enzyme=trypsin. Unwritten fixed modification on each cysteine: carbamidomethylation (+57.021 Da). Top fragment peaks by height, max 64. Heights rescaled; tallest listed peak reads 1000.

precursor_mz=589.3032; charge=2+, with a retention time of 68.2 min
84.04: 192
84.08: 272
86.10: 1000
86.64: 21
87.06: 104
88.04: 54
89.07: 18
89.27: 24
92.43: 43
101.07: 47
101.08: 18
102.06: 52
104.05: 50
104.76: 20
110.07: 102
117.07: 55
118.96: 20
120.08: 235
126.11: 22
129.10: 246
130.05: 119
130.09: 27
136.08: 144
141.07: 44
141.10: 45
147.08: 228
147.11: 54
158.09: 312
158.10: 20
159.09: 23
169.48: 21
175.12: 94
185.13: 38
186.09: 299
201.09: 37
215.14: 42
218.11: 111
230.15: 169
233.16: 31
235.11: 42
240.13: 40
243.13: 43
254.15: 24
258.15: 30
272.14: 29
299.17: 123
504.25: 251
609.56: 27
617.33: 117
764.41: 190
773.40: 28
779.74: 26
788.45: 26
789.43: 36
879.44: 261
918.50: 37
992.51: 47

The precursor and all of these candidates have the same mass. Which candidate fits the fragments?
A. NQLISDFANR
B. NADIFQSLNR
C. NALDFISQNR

Answer: C
b and y ions with a match: 1 for A, 5 for B and 8 for C.

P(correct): 0.99
Annotated peaks: Imm-L/I at 86.10 | a2 at 158.09 | b2 at 186.09 | y7 at 879.44 | y4 at 504.25 | Imm-F at 120.08 | Imm-Q-NH3 at 84.04 | y6 at 764.41 | b3 at 299.17 | y5 at 617.33 | a1 at 87.06 | y1 at 175.12 | Imm-D at 88.04 | y8 at 992.51 | Imm-Q at 101.07 | int(AL) at 185.13 | y2-NH3 at 272.14 | a2 M+1 at 159.09